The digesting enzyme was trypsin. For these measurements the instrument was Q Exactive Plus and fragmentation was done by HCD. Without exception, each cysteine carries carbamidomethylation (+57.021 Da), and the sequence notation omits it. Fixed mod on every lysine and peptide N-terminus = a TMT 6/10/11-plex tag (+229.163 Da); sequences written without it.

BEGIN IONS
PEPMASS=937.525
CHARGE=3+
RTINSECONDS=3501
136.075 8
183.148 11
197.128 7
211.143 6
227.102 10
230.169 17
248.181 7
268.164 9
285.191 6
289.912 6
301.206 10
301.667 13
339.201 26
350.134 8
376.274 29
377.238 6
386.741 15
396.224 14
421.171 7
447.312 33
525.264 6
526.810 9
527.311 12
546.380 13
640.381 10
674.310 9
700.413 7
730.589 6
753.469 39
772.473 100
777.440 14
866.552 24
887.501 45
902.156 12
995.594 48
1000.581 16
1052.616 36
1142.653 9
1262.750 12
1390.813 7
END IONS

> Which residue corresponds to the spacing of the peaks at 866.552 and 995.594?
Gap: 129.042 | Match: glutamate (E) | Residue mass: 129.043

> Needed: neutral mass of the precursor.
2809.553 Da, where the mass equals 3 times (m/z − 1.00728).

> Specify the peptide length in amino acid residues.
Its length is 22 residues.

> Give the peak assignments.
- immonium Y, 136.075
- int. PL-28, 183.148
- int. PL, 211.143
- int. PE, 227.102
- cleaved tag, 230.169
- int. GPL, 268.164
- b1, 301.206
- int. PLQ, 339.201
- int. YDA, 350.134
- y1, 376.274
- y5(2+), 386.741
- int. GPLQ, 396.224
- int. YDAA, 421.171
- y2, 447.312
- y3, 546.380
- b4, 640.381
- b5, 753.469
- y5, 772.473
- b6, 866.552
- y6, 887.501
- b7, 995.594
- y7, 1000.581
- b8, 1052.616
- y9, 1142.653
- b10, 1262.750
- b11, 1390.813

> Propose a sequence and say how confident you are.
APELLLEGPLQYDAAIDPEVAK (prob. 99%)

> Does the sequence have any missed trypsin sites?
None.

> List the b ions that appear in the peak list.
b1, b4, b5, b6, b7, b8, b10 and b11.

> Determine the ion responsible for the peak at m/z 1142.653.
Peak m/z 1142.653 -> y9: the last 9 residues (AAIDPEVAK), charge 1+.

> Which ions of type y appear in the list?
y1, y2, y3, y5, y6, y7 and y9.